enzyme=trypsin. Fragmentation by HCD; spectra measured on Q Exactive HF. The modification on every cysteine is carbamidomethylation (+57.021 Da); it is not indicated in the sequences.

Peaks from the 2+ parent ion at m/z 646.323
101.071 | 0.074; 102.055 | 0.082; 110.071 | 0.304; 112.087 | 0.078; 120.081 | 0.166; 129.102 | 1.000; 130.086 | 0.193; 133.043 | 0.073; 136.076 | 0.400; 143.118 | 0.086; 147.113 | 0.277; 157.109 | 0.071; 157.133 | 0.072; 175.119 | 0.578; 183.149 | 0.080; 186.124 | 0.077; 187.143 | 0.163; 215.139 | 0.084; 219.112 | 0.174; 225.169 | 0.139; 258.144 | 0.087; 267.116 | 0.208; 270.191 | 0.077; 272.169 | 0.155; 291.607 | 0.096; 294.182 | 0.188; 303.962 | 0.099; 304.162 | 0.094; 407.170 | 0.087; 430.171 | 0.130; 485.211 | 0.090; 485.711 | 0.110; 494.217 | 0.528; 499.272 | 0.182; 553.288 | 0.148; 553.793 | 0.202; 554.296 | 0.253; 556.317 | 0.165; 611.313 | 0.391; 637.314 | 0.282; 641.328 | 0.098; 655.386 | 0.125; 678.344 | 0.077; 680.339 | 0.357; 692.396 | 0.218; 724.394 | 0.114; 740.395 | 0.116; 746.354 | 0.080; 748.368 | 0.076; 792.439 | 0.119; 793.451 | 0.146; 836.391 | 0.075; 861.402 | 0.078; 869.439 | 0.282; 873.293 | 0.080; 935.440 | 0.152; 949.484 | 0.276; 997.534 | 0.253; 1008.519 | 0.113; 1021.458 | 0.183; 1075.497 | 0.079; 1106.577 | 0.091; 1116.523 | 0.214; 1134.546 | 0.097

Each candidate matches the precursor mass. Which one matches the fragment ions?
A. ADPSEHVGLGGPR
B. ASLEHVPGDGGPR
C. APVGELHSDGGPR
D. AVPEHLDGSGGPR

(A)
The counts of b and y ions that match are 7 for A, 2 for B, 2 for C and 2 for D.

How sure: fairly high
Explained peaks: 102.055: Imm-E; 110.071: Imm-H; 112.087: Imm-R-NH3; 157.109: y1-H2O; 175.119: y1; 272.169: y2; 553.288: y11++; 553.793: y11++ iso1; 556.317: y6; 637.314: parent-H2O++; 655.386: y7; 792.439: y8; 1008.519: y10
Further peaks fit a co-eluting peptide: YMKEVSPYFK/2 at m/z 646.32, with 147.113: y1; 294.182: y2; 554.296: y4; 641.328: y5; 740.395: y6; 869.439: y7; 997.534: y8